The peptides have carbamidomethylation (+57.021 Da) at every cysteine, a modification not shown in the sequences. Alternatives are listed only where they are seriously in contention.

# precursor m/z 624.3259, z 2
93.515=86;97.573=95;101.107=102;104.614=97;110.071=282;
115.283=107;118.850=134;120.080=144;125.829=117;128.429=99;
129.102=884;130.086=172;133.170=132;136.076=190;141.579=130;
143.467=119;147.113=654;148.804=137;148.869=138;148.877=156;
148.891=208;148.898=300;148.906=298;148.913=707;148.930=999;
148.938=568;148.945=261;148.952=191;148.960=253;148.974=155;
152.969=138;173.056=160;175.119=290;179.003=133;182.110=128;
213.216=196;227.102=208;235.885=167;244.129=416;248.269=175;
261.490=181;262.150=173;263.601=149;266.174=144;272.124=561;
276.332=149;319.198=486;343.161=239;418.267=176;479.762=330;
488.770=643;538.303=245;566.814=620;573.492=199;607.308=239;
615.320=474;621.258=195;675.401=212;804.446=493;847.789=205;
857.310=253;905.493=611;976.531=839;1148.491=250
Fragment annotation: 147.113: y1 +K, 319.198: y3 +TA, 418.267: y4 +V, 675.401: y6 +KE, 804.446: y7 +E, 905.493: y8 +T, 976.531: y9 +A, 488.770: y9++, 538.303: y10++ +V, 566.814: y11++ +G, 173.056: b2 +N(deam)G, 272.124: b3 +V, 343.161: b4 +A, 129.102: y1-H2O, 130.086: y1-NH3, 479.762: y9-H2O++, 244.129: a3, 615.320: prec-H2O++, 101.107: imm. K
ID: N(deam)GVATEKEVTAK (99%)
PTMs: deamidation on N1; Molecular formula: C52H90N14O21; Monoisotopic mass: 1246.6405 Da; Precursor mass error: -2.6 ppm; Explained intensity: 46%; Backbone bonds with an ion: 9 of 11; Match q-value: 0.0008; Measured neutral mass: 1246.637 Da; Residues whose order the peaks leave open: K7-E8, T10-A11

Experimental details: The biological source of the sample is Prevotella intermedia ATCC 25611 = DSM 20706. Sample conditions: strain: ATCC 25611. The protease here was trypsin. Acquired on Orbitrap Fusion Lumos.